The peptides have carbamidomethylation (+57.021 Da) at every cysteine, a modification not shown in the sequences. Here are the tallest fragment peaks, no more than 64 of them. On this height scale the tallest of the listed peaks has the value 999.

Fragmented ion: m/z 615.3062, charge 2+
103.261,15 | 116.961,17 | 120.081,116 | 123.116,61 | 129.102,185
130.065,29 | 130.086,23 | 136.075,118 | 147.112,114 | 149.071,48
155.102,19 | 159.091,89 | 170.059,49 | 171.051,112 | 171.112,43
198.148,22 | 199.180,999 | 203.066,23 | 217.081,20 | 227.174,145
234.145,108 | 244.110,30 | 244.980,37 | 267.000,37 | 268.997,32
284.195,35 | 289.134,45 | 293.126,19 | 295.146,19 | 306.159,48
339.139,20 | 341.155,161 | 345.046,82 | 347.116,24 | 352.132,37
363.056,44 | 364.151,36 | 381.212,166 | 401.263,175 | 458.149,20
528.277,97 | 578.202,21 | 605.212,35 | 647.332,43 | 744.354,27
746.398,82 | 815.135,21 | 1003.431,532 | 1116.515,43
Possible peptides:
1. IIGSDSEFFSK	secure
Molecular formula: C56H84N12O19
Mass error: +0.2 ppm
Intensity explained: 63%
Backbone bonds with an ion: 8 of 10
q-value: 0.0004
Protein: T-complex protein 1 subunit alpha (DASC09_004900, A0AAV5QFC7)
Residues: 168-178
Precursor neutral mass: 1228.598 Da
Residues the ladder does not order: S4-D5, S6-E7
Marked peaks: 199.180 is a2, 1003.431 is y9, 129.102 is y1-18, 381.212 is y3, 227.174 is b2, 120.081 is immonium F, 147.112 is y1, 234.145 is y2, 528.277 is y4, 171.112 is IG internal, 1116.515 is y10, 364.151 is SEF internal, 284.195 is b3, 744.354 is y6, 347.116 is GSDS internal, 130.086 is y1-17, 203.066 is SD internal, 217.081 is SE internal

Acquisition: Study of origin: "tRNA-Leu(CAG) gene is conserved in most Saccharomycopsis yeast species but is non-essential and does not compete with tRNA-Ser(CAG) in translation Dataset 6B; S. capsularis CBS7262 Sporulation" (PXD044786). The sample derives from Saccharomycopsis capsularis. The sample: strain: CBS7262; material: cells; treatment: sporulation conditions; medium: YM agar; time: 24 days at 25°C. The proteins had been digested by trypsin. The data come from Q Exactive. Fragment m/z values are singly charged equivalents where a charge could be assigned, and as recorded otherwise.